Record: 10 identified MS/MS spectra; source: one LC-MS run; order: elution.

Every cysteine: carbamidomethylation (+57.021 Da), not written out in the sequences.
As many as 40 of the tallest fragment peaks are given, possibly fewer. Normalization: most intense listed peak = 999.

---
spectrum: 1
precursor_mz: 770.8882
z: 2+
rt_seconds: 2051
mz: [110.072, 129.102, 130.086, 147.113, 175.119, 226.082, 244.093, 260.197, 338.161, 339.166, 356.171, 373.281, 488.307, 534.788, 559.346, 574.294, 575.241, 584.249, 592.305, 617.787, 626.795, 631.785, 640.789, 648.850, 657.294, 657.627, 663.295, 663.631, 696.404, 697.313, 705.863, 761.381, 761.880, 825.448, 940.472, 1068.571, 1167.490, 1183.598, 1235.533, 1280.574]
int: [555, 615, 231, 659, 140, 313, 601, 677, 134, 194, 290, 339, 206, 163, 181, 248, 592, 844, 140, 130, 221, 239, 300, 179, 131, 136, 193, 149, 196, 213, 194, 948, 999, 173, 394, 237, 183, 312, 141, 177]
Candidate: ENLDKDEHADILK as its M+1 isotope - 99%
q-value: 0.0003 | Species: Giardia intestinalis
Peak identities:
mz,ion
147.113,y1
260.197,y2
373.281,y3
488.307,y4
559.346,y5
696.404,y6
825.448,y7
940.472,y8
1068.571,y9
534.788,y9^2
1183.598,y10
592.305,y10^2
648.850,y11^2
705.863,y12^2
244.093,b2
1167.490,b10
584.249,b10^2
1280.574,b11
640.789,b11^2
129.102,y1-H2O
130.086,y1-NH3
226.082,b2-H2O
339.166,b3-H2O
697.313,b6-H2O
575.241,b10-H2O^2
631.785,b11-H2O^2
761.381,p-H2O^2
110.072,imm(H)
761.880,p-H2O^2 M+1

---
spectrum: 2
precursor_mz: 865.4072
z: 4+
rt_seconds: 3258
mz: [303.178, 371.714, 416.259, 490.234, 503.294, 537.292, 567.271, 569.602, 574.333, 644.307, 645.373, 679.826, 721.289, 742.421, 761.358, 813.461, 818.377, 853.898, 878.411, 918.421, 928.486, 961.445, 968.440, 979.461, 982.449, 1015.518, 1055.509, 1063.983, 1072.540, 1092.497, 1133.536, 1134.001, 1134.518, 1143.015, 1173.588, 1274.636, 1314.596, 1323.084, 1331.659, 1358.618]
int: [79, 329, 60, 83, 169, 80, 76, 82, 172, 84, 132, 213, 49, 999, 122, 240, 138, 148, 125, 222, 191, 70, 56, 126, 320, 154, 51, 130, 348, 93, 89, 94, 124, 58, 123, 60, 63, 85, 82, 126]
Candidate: TAAHRPEDTPGPGAYNAEQYGTTGSDAPAASLAGR as its M+1 isotope - 99%
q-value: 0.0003 | Species: Giardia intestinalis
Peak identities:
mz,ion
303.178,y3
416.259,y4
503.294,y5
574.333,y6
645.373,y7
742.421,y8
371.714,y8^2
813.461,y9
928.486,y10
1015.518,y11
1072.540,y12
1173.588,y13
1274.636,y14
1331.659,y15
537.292,b5
878.411,b8
979.461,b9
490.234,b9^2
1133.536,b11
567.271,b11^2
644.307,b13^2
679.826,b14^2
761.358,b15^2
818.377,b16^2
853.898,b17^2
569.602,b17^3
918.421,b18^2
982.449,b19^2
1063.983,b20^2
1092.497,b21^2
1143.015,b22^2
1323.084,b26^2
1055.509,y12-NH3
961.445,b9-H2O
1134.001,b22-H2O^2

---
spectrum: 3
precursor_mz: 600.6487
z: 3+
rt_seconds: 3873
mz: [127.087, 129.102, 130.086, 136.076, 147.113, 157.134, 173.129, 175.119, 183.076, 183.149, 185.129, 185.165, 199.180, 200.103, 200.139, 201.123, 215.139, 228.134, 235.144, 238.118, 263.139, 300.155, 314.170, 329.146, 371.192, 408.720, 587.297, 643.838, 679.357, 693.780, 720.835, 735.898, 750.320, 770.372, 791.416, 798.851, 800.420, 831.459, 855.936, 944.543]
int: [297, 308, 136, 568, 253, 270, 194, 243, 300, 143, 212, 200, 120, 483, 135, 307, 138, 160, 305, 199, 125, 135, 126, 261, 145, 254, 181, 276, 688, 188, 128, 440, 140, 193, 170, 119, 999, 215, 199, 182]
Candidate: AQEIALLEDNEELRR as its M+1 isotope - 99%
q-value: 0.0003 | Species: Giardia intestinalis
Peak identities:
mz,ion
175.119,y1
408.720,y6^2
587.297,y9^2
643.838,y10^2
679.357,y11^2
735.898,y12^2
800.420,y13^2
200.103,b2
329.146,b3
791.416,y13-H2O^2
855.936,y14-NH3^2
183.076,b2-NH3
157.134,int IA-CO
185.129,int IA
314.170,int EIA
371.192,int QEI

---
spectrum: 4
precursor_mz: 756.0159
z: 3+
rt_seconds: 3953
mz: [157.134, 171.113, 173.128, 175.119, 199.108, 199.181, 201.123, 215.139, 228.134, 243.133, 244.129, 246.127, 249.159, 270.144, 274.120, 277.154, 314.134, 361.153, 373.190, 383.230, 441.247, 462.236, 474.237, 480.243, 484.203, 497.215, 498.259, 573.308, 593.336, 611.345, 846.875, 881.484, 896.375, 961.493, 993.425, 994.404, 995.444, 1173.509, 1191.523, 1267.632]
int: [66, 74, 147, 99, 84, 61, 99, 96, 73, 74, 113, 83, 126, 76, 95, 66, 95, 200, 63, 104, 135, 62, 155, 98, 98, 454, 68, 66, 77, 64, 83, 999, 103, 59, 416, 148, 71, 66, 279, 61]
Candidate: SICIVPTDSTPTPGSCSGCIR as its M+1 isotope - 90%
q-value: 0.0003 | Species: Giardia intestinalis
Peak identities:
mz,ion
175.119,y1
896.375,y8
993.425,y9
497.215,y9^2
1191.523,y11
846.875,y16^2
201.123,b2
361.153,b3
474.237,b4
573.308,b5
1173.509,y11-H2O
173.128,a2
314.134,int PTD
373.190,int CIV

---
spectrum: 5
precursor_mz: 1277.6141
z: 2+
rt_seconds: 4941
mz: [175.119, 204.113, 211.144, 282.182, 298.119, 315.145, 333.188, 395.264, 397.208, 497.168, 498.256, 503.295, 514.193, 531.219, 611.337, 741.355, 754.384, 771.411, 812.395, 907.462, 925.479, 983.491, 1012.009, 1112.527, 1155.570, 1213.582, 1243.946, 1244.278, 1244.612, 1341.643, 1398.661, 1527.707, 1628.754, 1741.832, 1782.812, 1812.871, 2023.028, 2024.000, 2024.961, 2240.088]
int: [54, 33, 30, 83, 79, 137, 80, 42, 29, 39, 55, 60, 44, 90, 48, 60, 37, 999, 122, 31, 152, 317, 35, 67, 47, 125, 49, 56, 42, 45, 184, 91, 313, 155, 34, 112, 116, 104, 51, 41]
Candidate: WQTDPLAITEGQTEPDPGNGISAR as its M+1 isotope - 99%
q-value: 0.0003 | Species: Giardia intestinalis
Peak identities:
mz,ion
175.119,y1
333.188,y3
503.295,y5
771.411,y8
983.491,y10
1112.527,y11
1213.582,y12
1341.643,y13
1398.661,y14
1527.707,y15
1628.754,y16
1741.832,y17
1812.871,y18
1012.009,y20^2
315.145,b2
531.219,b4
741.355,b6
812.395,b7
925.479,b8
1155.570,b10
1782.812,b16
754.384,y8-NH3
298.119,b2-NH3
514.193,b4-NH3
907.462,b8-H2O
211.144,int PL
282.182,int PLA
395.264,int PLAI
397.208,int DPLA

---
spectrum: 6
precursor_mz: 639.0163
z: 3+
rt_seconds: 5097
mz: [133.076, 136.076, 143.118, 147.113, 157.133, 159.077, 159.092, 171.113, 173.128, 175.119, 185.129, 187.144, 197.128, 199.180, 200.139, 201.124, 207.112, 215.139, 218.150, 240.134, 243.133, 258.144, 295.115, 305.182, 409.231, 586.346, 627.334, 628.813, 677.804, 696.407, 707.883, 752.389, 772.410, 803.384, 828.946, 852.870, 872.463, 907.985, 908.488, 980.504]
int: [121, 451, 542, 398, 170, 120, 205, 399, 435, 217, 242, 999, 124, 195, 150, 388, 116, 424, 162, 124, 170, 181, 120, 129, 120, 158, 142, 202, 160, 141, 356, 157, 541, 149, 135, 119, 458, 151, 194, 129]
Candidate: VASLENEVAELRGQLSAK as its M+1 isotope - 99%
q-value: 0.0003 | Species: Giardia intestinalis
Peak identities:
mz,ion
147.113,y1
218.150,y2
305.182,y3
586.346,y11^2
707.883,y13^2
772.410,y14^2
828.946,y15^2
872.463,y16^2
907.985,y17^2
171.113,b2
258.144,b3
200.139,y2-H2O
201.124,y2-NH3
240.134,b3-H2O
143.118,a2
159.077,int AS
215.139,int LE-CO
243.133,int LE
908.488,y17^2 M+1

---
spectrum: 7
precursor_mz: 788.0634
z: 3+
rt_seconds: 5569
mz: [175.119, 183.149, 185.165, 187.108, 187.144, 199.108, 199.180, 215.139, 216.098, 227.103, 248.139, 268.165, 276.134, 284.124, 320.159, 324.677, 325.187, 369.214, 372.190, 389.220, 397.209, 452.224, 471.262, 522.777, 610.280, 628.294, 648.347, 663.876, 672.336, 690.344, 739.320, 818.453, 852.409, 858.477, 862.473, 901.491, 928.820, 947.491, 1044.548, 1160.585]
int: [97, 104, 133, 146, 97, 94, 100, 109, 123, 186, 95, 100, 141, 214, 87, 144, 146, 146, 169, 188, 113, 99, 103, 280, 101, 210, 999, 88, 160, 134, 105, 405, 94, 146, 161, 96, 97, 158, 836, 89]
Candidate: QFLVSDPLNTSDPEGLPVNYR as its M+1 isotope - 90%
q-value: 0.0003 | Species: Giardia intestinalis
Peak identities:
mz,ion
175.119,y1
452.224,y3
648.347,y5
324.677,y5^2
818.453,y7
947.491,y8
1044.548,y9
522.777,y9^2
276.134,b2
389.220,b3
690.344,b6
372.190,b3-NH3
471.262,b4-NH3
672.336,b6-H2O
248.139,a2
187.108,int VS
199.108,int PE-CO
216.098,int NT
227.103,int PE
268.165,int GLP
284.124,int PEG
325.187,int PLN
397.209,int PEGL
628.294,int PLNTSD

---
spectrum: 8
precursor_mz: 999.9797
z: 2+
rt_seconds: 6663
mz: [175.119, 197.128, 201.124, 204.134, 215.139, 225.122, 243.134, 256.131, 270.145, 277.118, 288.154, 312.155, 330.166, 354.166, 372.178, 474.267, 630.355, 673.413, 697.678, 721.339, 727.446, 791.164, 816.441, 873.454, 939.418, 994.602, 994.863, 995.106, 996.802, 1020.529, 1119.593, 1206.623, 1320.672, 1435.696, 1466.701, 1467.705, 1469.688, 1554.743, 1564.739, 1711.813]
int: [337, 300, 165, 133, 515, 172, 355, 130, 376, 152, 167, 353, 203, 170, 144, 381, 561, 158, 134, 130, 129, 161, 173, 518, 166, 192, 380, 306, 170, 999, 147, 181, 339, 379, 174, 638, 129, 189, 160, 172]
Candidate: SSLFEDNSVFGWGVALDR - 99%
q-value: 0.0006 | Species: Giardia intestinalis
Peak identities:
mz,ion
175.119,y1
474.267,y4
630.355,y6
816.441,y7
873.454,y8
1020.529,y9
1119.593,y10
1206.623,y11
1320.672,y12
1435.696,y13
1564.739,y14
1711.813,y15
288.154,b3
270.145,b3-H2O
201.124,int SL
277.118,int FE

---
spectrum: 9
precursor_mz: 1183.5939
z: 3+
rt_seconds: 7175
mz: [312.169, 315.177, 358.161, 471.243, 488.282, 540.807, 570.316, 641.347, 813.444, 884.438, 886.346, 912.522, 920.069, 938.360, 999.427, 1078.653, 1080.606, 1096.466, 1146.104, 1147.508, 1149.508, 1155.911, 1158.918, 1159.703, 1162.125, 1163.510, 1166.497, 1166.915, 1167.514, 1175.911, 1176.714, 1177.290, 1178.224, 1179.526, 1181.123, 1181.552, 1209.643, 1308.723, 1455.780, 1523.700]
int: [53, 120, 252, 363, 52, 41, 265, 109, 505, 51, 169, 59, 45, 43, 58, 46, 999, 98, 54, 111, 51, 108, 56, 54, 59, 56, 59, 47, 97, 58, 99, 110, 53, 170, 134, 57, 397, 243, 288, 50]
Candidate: DIELVAQDPLPAEEDTQDIFVEPAVPVEALER as its M+1 isotope - 90%
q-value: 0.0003 | Species: Giardia intestinalis
Peak identities:
mz,ion
488.282,y4
813.444,y7
912.522,y8
1080.606,y10
540.807,y10^2
1209.643,y11
1308.723,y12
1455.780,y13
358.161,b3
471.243,b4
570.316,b5
641.347,b6
884.438,b8

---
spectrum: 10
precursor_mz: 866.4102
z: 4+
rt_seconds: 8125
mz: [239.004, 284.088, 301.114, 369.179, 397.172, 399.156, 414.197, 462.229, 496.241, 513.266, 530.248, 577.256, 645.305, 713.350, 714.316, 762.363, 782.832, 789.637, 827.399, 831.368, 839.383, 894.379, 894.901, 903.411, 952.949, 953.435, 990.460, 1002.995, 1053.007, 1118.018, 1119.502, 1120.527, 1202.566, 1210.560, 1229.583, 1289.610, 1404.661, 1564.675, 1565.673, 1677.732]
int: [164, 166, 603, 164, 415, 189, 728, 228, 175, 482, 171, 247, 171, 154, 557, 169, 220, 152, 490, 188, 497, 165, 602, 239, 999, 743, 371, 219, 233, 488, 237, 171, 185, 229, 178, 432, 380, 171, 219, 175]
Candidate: GNELVAEDTIWETVVQLCDGLEYLHDNSNK as its M+1 isotope - 99%
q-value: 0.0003 | Species: Giardia intestinalis
Peak identities:
mz,ion
462.229,y4
577.256,y5
714.316,y6
827.399,y7
990.460,y8
1119.502,y9
1289.610,y11
645.305,y11^2
1564.675,y13
782.832,y13^2
1677.732,y14
839.383,y14^2
903.411,y15^2
952.949,y16^2
1053.007,y18^2
1210.560,y20^2
301.114,b3
414.197,b4
513.266,b5
713.350,b7
894.901,y15-NH3^2
284.088,b3-NH3
397.172,b4-NH3
496.241,b5-NH3
1565.673,y13 M+1

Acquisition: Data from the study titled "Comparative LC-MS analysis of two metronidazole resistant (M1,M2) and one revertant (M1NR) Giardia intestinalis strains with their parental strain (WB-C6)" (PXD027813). The sample material stems from Giardia lamblia ATCC 50803. Experimental condition: material: trophozoite cells; medium: TYI-S-33; strain: WB-C6; genotype: parental, metronidazole sensitive. Digest: trypsin. Data were collected with HCD fragmentation on Q Exactive Plus.